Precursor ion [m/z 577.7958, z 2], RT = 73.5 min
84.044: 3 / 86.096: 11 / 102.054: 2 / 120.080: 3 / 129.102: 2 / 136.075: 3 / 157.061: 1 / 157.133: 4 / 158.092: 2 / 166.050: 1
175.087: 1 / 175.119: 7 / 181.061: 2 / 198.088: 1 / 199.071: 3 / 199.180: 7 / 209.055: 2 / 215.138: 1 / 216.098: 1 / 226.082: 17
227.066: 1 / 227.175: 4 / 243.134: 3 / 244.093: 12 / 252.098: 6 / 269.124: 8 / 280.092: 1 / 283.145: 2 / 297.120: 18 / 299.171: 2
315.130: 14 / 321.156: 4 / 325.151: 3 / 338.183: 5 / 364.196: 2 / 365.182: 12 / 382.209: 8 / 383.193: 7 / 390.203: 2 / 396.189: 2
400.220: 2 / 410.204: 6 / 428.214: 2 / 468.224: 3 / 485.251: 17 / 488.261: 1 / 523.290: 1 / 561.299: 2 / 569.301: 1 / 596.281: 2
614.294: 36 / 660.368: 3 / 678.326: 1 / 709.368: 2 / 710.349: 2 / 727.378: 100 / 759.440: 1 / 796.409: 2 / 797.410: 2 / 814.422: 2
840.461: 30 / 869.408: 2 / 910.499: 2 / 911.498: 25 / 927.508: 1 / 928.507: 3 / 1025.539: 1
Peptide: ENAILEFYR
How sure: confident
Modifications: none
Monoisotopic mass: 1153.5768 Da
Bond coverage: 8 of 8
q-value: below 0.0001
Protein match: DNA-directed RNA polymerase subunit beta (rpoB, D5MAK7)
Residues: 220-228
Protein's organism: Pisum sativum
Marked peaks:
  175.119 y1
  338.183 y2
  485.251 y3
  614.294 y4
  727.378 y5
  364.196 y5(2+)
  840.461 y6
  911.498 y7
  1025.539 y8
  244.093 b2
  315.130 b3
  428.214 b4
  158.092 y1-NH3
  321.156 y2-NH3
  468.224 y3-NH3
  596.281 y4-H2O
  709.368 y5-H2O
  710.349 y5-NH3
  226.082 b2-H2O
  227.066 b2-NH3
  297.120 b3-H2O
  410.204 b4-H2O
  523.290 b5-H2O
  102.054 a1
  216.098 a2
  400.220 a4
  199.180 internal-IL-CO
  215.138 internal-LE-CO
  227.175 internal-IL
  243.134 internal-LE
  299.171 internal-NAI
  390.203 internal-LEF
  84.044 imm E-H2O
  86.096 imm L/I
  120.080 imm F
  136.075 imm Y

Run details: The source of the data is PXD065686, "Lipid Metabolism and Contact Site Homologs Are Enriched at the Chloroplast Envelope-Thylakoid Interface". Material from Lathyrus oleraceus was analysed. The proteins underwent trypsin digestion. The instrument used was Orbitrap Eclipse.